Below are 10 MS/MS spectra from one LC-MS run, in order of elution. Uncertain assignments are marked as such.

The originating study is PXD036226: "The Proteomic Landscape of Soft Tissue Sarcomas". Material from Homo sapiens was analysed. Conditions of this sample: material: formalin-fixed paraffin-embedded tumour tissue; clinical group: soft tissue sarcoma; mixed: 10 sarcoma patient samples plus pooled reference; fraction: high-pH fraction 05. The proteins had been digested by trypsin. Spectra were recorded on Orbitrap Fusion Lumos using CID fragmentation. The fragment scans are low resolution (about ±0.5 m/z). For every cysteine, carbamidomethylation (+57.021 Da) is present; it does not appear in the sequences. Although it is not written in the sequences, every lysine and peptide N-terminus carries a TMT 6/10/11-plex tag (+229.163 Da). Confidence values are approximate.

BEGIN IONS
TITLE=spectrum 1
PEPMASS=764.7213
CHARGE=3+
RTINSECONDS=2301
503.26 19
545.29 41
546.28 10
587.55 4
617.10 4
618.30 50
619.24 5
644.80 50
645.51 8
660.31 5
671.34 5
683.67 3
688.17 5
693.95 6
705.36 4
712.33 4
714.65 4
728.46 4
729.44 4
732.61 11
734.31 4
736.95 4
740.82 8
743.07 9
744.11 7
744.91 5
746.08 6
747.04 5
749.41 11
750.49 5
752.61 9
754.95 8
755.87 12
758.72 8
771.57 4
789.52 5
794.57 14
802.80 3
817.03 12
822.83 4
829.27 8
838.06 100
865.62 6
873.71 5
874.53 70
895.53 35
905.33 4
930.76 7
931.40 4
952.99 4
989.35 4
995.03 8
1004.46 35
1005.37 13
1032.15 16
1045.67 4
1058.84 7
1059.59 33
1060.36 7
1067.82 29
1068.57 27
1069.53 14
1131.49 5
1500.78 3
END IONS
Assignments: nothing assigned
Leading candidate: no reliable match

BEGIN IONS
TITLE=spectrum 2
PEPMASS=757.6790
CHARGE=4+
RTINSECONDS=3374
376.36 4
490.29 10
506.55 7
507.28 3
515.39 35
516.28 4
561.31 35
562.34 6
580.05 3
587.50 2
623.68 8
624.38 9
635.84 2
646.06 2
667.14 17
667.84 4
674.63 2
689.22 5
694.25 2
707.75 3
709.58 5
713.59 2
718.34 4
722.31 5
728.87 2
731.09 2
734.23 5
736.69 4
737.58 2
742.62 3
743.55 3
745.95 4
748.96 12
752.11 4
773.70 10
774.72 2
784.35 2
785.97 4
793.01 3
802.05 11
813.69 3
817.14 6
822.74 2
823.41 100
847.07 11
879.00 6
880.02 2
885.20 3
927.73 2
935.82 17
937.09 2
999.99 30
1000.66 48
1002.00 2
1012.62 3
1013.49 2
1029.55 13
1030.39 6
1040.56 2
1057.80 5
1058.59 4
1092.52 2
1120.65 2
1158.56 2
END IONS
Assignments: nothing assigned
Leading candidate: no confident match

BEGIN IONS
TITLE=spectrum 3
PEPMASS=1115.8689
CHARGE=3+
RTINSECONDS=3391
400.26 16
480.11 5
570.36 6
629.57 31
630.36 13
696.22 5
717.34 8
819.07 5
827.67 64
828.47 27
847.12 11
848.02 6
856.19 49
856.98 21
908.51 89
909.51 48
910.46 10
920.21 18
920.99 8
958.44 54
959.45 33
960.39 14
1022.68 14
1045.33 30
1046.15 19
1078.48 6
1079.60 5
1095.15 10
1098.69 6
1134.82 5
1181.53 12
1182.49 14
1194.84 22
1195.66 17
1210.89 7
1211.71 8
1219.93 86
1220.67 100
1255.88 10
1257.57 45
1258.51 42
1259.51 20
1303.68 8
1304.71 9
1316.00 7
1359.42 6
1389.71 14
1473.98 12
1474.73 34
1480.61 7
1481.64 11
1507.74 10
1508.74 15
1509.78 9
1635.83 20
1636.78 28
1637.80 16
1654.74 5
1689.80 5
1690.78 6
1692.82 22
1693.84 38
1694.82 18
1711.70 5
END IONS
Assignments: b8 (908.51), y25^2+ (1219.93), y17^2+ (827.67), y10 (958.44), y18^2+ (856.19), b8 13C (909.51), y13 (1257.57), y13 13C (1258.51), y10 13C (959.45), y13^2+ (629.57), b20^2+ (1045.33), b16 (1692.82), b23^2+ (1194.84), b15 (1635.83), y19^2+ (920.21), b2 (400.26), y31^2+ (1473.98), b16^2+ or y18-H2O^2+ (847.12), b14 (1507.74), b12 (1303.68), y7 (717.34), b4 (570.36), b10 (1078.48), y23^2+ (1134.82)
Leading candidate: GLP[+15.9949]GPP[+15.9949]GAP[+15.9949]GPQGFQGPP[+15.9949]GEP[+15.9949]GEP[+15.9949]GASGPM[+15.9949]GPR (very weak)

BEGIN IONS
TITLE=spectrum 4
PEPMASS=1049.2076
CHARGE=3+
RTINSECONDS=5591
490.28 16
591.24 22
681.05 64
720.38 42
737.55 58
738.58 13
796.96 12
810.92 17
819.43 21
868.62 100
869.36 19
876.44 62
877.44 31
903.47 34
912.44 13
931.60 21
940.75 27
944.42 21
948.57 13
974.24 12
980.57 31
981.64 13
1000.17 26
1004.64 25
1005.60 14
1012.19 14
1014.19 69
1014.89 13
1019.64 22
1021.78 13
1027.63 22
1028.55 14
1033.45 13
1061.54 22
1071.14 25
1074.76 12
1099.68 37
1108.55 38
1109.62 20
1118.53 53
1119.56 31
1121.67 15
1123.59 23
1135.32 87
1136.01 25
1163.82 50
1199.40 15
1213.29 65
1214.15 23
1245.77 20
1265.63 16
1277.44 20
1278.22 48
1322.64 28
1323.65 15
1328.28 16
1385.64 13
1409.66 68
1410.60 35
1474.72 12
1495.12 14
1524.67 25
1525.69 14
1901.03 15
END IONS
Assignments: b17^2+ (1135.32), y6 (876.44), b7-H2O (980.57), y6 13C (877.44), y12^2+ (819.43), b6 (869.36), b7-H2O 13C (981.64), y11 (1474.72)
Leading candidate: MGLQPLEFSDCYLDSPWFRERIR with an M+1 precursor (very weak)

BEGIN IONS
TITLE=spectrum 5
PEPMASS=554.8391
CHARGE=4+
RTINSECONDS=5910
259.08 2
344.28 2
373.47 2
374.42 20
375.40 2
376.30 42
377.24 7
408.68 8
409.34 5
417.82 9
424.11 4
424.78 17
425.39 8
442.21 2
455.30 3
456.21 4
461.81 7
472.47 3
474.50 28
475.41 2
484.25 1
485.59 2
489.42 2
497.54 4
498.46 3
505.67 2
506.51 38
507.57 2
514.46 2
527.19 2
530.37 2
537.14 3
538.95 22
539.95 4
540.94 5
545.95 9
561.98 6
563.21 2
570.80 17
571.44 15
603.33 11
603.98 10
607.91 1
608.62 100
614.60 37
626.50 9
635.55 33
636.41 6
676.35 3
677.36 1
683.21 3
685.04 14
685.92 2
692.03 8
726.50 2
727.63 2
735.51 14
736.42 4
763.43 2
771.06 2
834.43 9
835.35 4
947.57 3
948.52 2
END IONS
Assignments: nothing assigned
Leading candidate: unidentified

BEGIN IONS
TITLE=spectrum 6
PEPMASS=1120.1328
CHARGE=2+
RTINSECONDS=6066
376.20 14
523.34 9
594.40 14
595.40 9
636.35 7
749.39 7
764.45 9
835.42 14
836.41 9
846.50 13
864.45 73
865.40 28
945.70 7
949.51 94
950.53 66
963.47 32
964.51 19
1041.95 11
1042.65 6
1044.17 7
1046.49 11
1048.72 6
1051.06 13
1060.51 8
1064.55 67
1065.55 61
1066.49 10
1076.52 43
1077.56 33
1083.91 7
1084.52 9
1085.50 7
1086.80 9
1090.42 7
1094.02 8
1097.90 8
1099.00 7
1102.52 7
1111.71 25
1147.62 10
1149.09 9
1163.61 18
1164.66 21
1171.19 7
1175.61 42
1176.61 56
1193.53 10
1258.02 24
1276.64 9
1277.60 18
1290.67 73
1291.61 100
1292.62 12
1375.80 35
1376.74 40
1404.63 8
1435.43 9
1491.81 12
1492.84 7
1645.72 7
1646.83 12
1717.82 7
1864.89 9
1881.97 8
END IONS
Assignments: y7 (949.51), b10 (1290.67), b6 (864.45), y8 (1064.55), y7 13C (950.53), b8 (1076.52), b9 (1175.61), a11 (1376.74), y11 (1375.80), b8 13C (1077.56), b7 (963.47), b6 13C (865.40), b7 13C (964.51), y9 (1163.61), y6 (835.42), y1 (376.20), y3 (594.40), b6-H2O (846.50), a9 (1147.62), y10 (1276.64), y5 (764.45), y2 (523.34), b11 (1404.63), b5 (749.39), y15 (1717.82), b14 (1645.72), b4 (636.35)
Leading candidate: EYGGLN[+0.9840]VLVN[+0.9840]NAAVAFK (strong)
PTMs: deamidation on N6 and deamidation on N10
Theoretical neutral mass: 2238.2302 Da
Organism: Homo sapiens

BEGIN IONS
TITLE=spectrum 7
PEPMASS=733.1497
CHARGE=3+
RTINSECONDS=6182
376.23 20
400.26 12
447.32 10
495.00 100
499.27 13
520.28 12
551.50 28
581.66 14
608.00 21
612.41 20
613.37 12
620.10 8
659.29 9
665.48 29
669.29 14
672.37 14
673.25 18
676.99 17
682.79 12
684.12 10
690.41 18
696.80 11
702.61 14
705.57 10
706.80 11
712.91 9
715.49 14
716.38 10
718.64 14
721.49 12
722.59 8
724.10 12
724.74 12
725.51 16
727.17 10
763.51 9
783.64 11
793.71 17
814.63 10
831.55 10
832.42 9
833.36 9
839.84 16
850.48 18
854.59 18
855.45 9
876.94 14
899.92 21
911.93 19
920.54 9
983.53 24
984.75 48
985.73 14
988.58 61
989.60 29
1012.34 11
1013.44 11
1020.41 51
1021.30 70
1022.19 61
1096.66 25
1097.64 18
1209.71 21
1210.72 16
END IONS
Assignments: nothing assigned
Leading candidate: no confident match

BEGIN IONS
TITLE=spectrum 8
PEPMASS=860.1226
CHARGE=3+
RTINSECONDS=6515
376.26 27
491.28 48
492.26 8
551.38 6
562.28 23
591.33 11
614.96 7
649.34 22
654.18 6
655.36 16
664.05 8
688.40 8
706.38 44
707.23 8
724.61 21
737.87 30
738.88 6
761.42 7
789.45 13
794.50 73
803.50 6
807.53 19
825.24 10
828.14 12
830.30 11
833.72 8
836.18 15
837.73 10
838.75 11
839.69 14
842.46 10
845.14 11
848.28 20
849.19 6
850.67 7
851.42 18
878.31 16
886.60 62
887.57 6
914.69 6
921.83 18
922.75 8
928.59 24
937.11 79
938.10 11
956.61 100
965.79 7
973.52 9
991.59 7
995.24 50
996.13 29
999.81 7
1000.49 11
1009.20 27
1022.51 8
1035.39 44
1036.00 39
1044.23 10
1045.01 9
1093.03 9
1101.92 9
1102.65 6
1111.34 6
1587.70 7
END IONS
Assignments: b15-H2O^2+ (956.61), b14^2+ (937.11), b11^2+ (794.50), b13^2+ (886.60), y16^2+ (995.24), y2 (491.28), b17-H2O^2+ (1035.39), y5 (706.38), b10^2+ (737.87), b16^2+ (1009.20), y1 (376.26), y3 (562.28), y4 (649.34), y6 or y13-NH3^2+ (807.53), y15^2+ (921.83), b5 (851.42), b9-H2O^2+ (655.36), y6-H2O (789.45), b18^2+ (1101.92), y8-H2O (973.52), b18-H2O^2+ (1093.03), y2 13C (492.26), y5-H2O (688.40), y5 13C (707.23), b15^2+ (965.79), b11 (1587.70), y8 (991.59)
Leading candidate: CLSFNPYSEFILATGSADK (very strong)
PTMs: only the fixed ones
Theoretical neutral mass: 2577.3191 Da

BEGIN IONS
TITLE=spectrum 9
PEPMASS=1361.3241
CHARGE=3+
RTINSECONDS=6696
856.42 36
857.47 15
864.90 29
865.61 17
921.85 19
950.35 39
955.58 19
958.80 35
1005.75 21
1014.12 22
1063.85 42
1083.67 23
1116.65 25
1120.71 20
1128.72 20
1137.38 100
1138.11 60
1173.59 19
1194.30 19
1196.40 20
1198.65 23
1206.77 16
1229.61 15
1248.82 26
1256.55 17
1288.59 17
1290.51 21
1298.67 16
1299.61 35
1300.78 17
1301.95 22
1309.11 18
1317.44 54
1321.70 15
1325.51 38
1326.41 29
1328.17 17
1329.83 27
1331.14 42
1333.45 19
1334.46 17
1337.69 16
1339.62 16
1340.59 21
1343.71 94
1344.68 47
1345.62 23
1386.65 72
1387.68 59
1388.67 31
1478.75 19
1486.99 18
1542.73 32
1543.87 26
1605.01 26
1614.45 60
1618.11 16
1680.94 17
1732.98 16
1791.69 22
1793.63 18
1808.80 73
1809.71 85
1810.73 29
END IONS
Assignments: y19^2+ (1137.38), b15 13C (1809.71), b15 (1808.80), y10 (1386.65), y10 13C (1387.68), y18^2+ (1063.85), y5 (856.42), y9 (1299.61), y12 (1542.73), y14^2+ (864.90), y12 13C (1543.87), y7 (1083.67), y8 (1198.65), b15-NH3 (1791.69), y17^2+ (1014.12), b19^2+ (1120.71), y6 (955.58), y9 13C (1300.78), b23^2+ (1298.67), y5 13C (857.47)
Leading candidate: TDADSESDNSDNNTIFVQGLGEGVSTDQVGEFFK with an M+1 precursor (strong)
PTMs: only the fixed ones
Theoretical neutral mass: 4079.9126 Da
Organism: Homo sapiens

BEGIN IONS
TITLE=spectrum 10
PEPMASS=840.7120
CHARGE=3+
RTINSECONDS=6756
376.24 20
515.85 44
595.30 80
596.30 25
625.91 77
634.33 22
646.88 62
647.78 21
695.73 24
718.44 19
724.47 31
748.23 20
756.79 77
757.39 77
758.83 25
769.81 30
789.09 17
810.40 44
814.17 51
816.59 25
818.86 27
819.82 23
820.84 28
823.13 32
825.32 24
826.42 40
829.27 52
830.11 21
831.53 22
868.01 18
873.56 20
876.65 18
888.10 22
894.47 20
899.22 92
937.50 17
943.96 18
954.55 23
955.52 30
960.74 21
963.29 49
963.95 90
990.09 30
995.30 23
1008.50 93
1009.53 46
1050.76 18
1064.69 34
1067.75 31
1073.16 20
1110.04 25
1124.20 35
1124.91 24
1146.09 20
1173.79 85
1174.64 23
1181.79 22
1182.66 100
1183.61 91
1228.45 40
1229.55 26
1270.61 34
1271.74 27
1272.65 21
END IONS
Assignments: y8 (1008.50), y15^2+ (899.22), b18^2+ (1173.79), b3 (595.30), b11^2+ (756.79), y10^2+ (646.88), b12^2+ (814.17), y16^2+ (963.29), y8 13C (1009.53), b9 (1228.45), b17^2+ (1124.20), y18^2+ (1064.69), b4 (724.47), b16^2+ (1067.75), y12^2+ (769.81), b9 13C (1229.55), b3 13C (596.30), y5 (634.33), y7 (894.47), b14^2+ (943.96)
Leading candidate: YSDESGNMDFDNFISCLVR plus a sodium ion in place of a proton (+21.982 Da), site not determined (strong)
Organism: Homo sapiens